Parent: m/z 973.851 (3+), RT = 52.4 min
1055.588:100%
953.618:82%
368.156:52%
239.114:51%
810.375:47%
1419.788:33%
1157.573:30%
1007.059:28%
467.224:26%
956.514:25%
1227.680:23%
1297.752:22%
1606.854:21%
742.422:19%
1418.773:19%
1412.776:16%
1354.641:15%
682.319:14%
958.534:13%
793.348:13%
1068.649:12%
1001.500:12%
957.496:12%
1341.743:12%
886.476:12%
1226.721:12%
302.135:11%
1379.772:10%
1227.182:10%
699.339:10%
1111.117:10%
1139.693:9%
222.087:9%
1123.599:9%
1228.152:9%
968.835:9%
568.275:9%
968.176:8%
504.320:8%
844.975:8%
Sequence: THEVTNQPPPLVGHDASADPALLTALVR (99%)
Mods: none; Matched intensity: 65%; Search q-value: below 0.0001; Protein match: Acyl-CoA dehydrogenase (Flavoprotein), adaptive response (Transcription activated by Ada) (aidB, Q0RSL7); Residues: 21-48; Organism: Frankia alni
Peak annotations: 239.114 [b2]; 368.156 [b3]; 467.224 [b4]; 504.320 [internal PPPLV]; 568.275 [b5]; 682.319 [b6]; 793.348 [b7-NH3]; 810.375 [b7]; 953.618 [y9]; 958.534 [y19^2+]; 968.176 [p-NH3^3+]; 1007.059 [y20^2+]; 1055.588 [y21^2+]; 1068.649 [y10]; 1111.117 [y22-NH3^2+]; 1139.693 [y11]; 1226.721 [y12]; 1297.752 [y13]; 1412.776 [y14]; 1606.854 [y16]

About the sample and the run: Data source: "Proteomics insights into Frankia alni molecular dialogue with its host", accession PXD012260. In terms of species, the sample is from Frankia alni ACN14a. Sample details: strain: ACN14a. Proteolysis: trypsin. Note that the instrument was Q Exactive.